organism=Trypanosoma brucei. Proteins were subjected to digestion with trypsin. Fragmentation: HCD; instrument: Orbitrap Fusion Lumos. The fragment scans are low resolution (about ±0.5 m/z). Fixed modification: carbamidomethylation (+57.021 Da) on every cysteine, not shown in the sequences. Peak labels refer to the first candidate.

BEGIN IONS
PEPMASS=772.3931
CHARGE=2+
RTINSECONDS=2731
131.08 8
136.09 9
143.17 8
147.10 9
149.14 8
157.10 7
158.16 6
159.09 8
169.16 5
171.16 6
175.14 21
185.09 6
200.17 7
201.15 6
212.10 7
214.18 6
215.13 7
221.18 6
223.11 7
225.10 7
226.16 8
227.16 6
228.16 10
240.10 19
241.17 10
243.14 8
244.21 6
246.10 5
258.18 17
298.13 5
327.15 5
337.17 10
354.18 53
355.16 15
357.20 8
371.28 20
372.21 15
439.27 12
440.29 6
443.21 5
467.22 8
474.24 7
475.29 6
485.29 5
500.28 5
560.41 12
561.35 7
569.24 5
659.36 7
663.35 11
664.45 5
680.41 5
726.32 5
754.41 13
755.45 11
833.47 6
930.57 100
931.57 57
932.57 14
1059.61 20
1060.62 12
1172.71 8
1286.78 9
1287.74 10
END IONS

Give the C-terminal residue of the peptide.
R, that is, arginine.

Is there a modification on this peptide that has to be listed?
No modifications to list.

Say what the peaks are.
- imm. Y, 136.09
- y1-H2O, 157.10
- y1, 175.14
- b2-H2O, 240.10
- b2, 258.18
- b3-H2O, 354.18
- y3, 371.28
- b3, 372.21
- b4-H2O, 467.22
- b4, 485.29
- y4, 500.28
- y5, 663.35
- y5 isotope, 664.45
- y7, 833.47
- y8, 930.57
- y8 isotope, 931.57
- y9, 1059.61
- y9 isotope, 1060.62
- y10, 1172.71
- y11, 1286.78

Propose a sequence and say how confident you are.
{"EQNLEPGLYEPVR": "99%"}

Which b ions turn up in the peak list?
b2, b3 and b4.